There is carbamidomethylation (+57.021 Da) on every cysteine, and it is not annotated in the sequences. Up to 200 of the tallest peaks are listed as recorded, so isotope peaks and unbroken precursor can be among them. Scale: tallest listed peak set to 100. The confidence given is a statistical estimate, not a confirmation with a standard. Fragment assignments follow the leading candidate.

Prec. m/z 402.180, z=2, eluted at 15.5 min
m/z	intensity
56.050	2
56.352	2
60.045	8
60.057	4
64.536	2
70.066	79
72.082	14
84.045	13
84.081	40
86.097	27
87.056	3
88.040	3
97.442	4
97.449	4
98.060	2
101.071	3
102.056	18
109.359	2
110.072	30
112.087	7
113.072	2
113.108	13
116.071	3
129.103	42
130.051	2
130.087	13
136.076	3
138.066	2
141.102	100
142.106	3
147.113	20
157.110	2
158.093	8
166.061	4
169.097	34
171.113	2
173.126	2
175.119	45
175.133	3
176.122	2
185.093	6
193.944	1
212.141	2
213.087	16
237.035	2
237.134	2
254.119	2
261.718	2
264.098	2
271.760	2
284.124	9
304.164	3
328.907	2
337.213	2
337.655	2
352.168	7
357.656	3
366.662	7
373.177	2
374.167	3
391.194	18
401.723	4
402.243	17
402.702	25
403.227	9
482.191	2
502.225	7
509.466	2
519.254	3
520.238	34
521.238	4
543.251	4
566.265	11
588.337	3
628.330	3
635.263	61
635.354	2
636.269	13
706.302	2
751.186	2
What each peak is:
60.045  S immonium
70.066  a1
84.045  E-H2O immonium
88.040  D immonium
98.060  b1
102.056  E immonium
112.087  R-NH3 immonium
141.102  a2
142.106  a2 isotope
157.110  y1-H2O
158.093  y1-NH3
169.097  b2
175.119  y1
176.122  y1 isotope
284.124  b3
304.164  y2
374.167  y3-NH3
391.194  y3
482.191  b5-H2O
502.225  y4-H2O
520.238  y4
521.238  y4 isotope
635.263  y5
636.269  y5 isotope
706.302  y6
First choice: [+26.0157]-AADESER
Confidence: very likely
PTMs: an acetaldehyde adduct on the N-terminus
Calculated mass: 802.3457 Da
Explained intensity: 55%
Bonds covered: 6 of 6
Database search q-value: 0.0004
Observed mass: 802.345 Da

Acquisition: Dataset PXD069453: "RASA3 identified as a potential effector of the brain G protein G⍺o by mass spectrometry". The sample comes from Mus musculus. Experimental condition: material: whole brain lysate immunoprecipitate; treatment: anti-Gαo IP, GDP; dose: 100 µM nucleotide; extract: gel plug in-gel tryptic digest. Digestion was done with trypsin. Tandem mass spectra were obtained on Q Exactive Plus by means of HCD fragmentation.